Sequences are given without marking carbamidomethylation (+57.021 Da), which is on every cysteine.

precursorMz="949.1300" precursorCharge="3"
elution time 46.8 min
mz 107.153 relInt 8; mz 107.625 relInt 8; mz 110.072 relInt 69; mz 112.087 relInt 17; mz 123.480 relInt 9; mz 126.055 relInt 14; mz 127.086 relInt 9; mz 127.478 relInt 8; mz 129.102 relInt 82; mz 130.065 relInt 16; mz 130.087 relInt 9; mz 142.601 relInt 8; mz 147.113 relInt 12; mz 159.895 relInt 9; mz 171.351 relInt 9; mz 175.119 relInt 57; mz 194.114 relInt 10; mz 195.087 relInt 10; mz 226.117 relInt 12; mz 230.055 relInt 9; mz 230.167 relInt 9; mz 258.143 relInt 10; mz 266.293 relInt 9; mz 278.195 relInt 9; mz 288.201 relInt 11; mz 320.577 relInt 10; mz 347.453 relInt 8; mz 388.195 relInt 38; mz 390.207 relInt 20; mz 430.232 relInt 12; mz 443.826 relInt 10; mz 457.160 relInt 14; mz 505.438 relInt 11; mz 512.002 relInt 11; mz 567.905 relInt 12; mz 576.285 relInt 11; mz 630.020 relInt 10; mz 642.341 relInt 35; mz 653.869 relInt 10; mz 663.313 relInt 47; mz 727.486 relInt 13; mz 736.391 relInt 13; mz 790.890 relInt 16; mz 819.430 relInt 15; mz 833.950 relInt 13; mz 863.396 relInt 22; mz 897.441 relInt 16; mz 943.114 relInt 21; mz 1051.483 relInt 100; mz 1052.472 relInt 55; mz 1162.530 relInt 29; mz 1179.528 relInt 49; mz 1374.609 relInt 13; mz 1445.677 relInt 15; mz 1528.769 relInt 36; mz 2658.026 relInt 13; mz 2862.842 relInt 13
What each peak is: y1 = 175.119; y4 = 390.207; y5 = 576.285; y6 = 663.313; y8 = 863.396; y10 = 1051.483; y11 = 1179.528; b13(2+) = 736.391; b14 = 1528.769; b16(2+) = 897.441; y11-NH3 = 1162.530; b2-NH3 = 226.117; prec-NH3(3+) = 943.114; internal-GH = 195.087; internal-AVS = 258.143; H immonium = 110.072; R-NH3 immonium = 112.087
Possible identities:
- KNNRQPYAVSELAGHQTSAESWGTGR as its M+1 isotope - 90%
PTMs: none; Elemental formula: C120H186N40O41; Calculated monoisotopic mass: 2843.3699 Da; Backbone bonds with an ion: 9 of 25; From protein: Large ribosomal subunit protein uL4 (RPL4, P36578); Residues: 46-71; Organism: Homo sapiens; Stretches of unproven order: K1-A13, T17-S18, A19-E20, G23-G25

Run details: The biological source of the sample is Homo sapiens. Experimental condition: material: peripheral blood mononuclear cells; treatment: untreated control; extract: cytoplasmic proteins; method: LC-MS/MS, Q Exactive. The protein sample was treated with trypsin for digestion. The fragments were produced by HCD.